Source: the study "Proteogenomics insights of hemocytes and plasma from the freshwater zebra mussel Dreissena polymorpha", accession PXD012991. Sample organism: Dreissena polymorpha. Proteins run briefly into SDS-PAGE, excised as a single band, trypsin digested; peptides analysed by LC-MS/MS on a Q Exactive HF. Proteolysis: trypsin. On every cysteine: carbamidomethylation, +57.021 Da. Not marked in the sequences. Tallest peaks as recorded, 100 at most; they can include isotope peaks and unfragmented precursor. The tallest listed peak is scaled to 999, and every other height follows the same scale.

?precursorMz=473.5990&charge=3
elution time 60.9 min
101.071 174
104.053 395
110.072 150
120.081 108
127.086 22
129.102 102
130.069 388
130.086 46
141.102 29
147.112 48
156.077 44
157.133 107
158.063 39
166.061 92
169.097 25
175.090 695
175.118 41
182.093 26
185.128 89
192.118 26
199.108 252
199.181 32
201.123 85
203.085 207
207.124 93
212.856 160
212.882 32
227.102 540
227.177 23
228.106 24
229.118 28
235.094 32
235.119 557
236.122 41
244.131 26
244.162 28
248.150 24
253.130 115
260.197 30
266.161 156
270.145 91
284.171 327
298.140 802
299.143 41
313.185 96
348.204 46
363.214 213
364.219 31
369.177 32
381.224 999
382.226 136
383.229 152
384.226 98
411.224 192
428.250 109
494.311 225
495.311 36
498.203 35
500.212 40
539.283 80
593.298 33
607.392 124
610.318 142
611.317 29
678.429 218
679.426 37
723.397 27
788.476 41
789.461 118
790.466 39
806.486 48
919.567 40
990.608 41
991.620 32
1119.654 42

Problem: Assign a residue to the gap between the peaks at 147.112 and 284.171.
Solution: Delta = 137.059; match: histidine (H) (residue mass 137.059).

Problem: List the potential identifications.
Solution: MAPEAIQAILPHK
Confidence in the match: confident

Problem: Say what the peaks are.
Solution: Q immonium (101.071), M immonium (104.053), H immonium (110.072), y1-H2O (129.102), y1-NH3 (130.086), y1 (147.112), a2 (175.090), b2 (203.085), y2-H2O (266.161), y2 (284.171), int(APE) (298.140), int(APE) isotope (299.143), int(AIQ) (313.185), int(LPH) (348.204), y3-H2O (363.214), y3-H2O isotope (364.219), int(APEA) (369.177), y3 (381.224), y3 isotope (382.226), int(AIQA) (384.226), int(PEAI) (411.224), y4 (494.311), y4 isotope (495.311), b5 (500.212), int(PEAIQ) (539.283), y5 (607.392), int(PEAIQA) (610.318), int(PEAIQA) isotope (611.317), y6 (678.429), y7-NH3 (789.461), y7-NH3 isotope (790.466), y7 (806.486), y8 (919.567), y9 (990.608), y10 (1119.654)